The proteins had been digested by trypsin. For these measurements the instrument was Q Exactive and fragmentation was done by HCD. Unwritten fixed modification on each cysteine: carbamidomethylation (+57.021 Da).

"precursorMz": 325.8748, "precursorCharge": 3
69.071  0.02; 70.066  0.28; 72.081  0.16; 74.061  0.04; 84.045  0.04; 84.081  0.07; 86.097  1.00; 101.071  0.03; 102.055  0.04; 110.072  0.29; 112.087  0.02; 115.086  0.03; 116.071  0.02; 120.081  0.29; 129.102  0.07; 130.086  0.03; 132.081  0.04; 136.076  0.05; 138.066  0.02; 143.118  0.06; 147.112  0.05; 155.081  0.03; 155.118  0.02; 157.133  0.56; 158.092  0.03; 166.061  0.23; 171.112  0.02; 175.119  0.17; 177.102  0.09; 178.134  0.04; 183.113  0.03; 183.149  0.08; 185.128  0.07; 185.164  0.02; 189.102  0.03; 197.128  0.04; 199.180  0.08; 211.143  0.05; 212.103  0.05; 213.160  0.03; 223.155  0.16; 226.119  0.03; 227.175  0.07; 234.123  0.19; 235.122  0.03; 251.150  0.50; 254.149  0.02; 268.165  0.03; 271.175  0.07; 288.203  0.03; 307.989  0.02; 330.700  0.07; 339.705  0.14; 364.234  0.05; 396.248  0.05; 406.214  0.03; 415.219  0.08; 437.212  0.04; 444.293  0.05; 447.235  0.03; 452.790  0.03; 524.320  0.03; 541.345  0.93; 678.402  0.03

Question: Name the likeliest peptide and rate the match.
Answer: AILHPGLVR, confident, 99%

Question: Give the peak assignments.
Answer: 70.066 immonium P | 72.081 immonium V | 86.097 immonium L/I | 110.072 immonium H | 112.087 immonium R-NH3 | 143.118 internal-GL-CO | 155.081 internal-PG | 157.133 a2 | 158.092 y1-NH3 | 171.112 internal-GL | 175.119 y1 | 185.128 b2 | 185.164 internal-LV-CO | 199.180 internal-IL-CO | 213.160 internal-LV | 223.155 internal-LH-CO | 227.175 internal-IL | 251.150 internal-LH | 268.165 internal-PGL | 271.175 y5²⁺ | 339.705 y6²⁺ | 364.234 internal-ILH | 396.248 y7²⁺ | 444.293 y4 | 452.790 y8²⁺ | 524.320 y5-NH3 | 541.345 y5 | 678.402 y6